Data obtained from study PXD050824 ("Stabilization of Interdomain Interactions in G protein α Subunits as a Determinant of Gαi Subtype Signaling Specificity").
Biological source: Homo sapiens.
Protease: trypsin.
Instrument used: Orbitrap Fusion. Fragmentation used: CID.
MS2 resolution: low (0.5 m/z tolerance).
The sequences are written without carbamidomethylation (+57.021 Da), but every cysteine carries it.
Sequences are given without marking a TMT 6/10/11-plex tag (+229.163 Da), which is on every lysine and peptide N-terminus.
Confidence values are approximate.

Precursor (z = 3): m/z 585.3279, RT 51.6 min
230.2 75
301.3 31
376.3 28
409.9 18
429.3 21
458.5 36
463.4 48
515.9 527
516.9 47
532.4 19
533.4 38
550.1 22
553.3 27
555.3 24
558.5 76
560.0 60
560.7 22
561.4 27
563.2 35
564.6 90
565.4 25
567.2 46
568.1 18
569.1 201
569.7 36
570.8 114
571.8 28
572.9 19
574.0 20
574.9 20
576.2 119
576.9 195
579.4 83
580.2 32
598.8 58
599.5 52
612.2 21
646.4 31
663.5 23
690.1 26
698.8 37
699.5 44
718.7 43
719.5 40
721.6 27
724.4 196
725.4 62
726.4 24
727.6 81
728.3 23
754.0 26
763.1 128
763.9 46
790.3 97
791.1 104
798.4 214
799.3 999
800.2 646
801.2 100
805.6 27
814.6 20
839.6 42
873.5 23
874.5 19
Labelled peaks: 376.3 y1+ | 463.4 y2+ | 564.6 y3+ | 724.4 y4+ | 839.6 y5+ | 663.5 y7++ | 727.6 y8++ | 301.3 b1+ | 429.3 b2+ | 558.5 b3+ | 458.5 b4++ | 515.9 b5++ | 646.4 b7++ | 579.4 p-H2O+++ | 725.4 y4+ 13C
Plausible peptides: {"AQEKDCTSK": "99%"}
Precursor error: -1.7 ppm | Intensity explained: 25% | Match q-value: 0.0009 | From protein: Carboxypeptidase D (CPD, O75976) | Location: 1044-1052 | Neutral mass: 1752.962 Da